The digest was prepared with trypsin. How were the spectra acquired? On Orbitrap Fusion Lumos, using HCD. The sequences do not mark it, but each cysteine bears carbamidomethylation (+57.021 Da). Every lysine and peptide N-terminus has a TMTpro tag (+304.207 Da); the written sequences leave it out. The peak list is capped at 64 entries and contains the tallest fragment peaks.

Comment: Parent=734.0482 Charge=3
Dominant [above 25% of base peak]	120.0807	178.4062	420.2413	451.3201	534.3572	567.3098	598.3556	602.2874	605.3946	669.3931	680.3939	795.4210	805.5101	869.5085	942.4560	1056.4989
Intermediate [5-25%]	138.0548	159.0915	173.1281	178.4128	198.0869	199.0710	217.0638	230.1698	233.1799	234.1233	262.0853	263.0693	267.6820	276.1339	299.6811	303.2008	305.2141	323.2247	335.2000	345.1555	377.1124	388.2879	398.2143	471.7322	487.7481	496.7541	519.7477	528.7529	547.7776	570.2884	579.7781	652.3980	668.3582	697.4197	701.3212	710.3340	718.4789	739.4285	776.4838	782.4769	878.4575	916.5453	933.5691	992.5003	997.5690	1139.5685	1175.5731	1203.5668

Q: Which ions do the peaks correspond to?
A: y1 +K 451.3201, y2 +M[Oxidation] 598.3556, y2 2+ 299.6811, y3 +A 669.3931, y3 2+ 335.2000, y4 +L 782.4769, y5 +S 869.5085, y6 +Q 997.5690, b1 +D 420.2413, b2 +F 567.3098, b3 +L 680.3939, b4 +D 795.4210, b5 +M[Oxidation] 942.4560, b6 +N 1056.4989, b7 +F 1203.5668, y2-CH4SO 534.3572, y2-CH4SO 2+ 267.6820, y3-CH4SO 605.3946, y3-CH4SO 2+ 303.2008, y4-CH4SO 718.4789, y5-CH4SO 805.5101, y6-CH4SO 933.5691, b5-CH4SO 878.4575, b6-CH4SO 992.5003, b7-CH4SO 1139.5685, a3 652.3980, a7 1175.5731, int. M[Oxidation]N 262.0853, int. DM[Oxidation] 263.0693, int. FQ 276.1339, int. DM[Oxidation]N 377.1124, immonium F 120.0807, intact tag 305.2141

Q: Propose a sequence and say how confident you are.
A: DFLDM[Oxidation]NFQSLAM[Oxidation]K, almost certain, 99%

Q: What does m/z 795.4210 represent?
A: m/z 795.4210 represents b4, namely the first 4 residues (DFLD), charge 1+.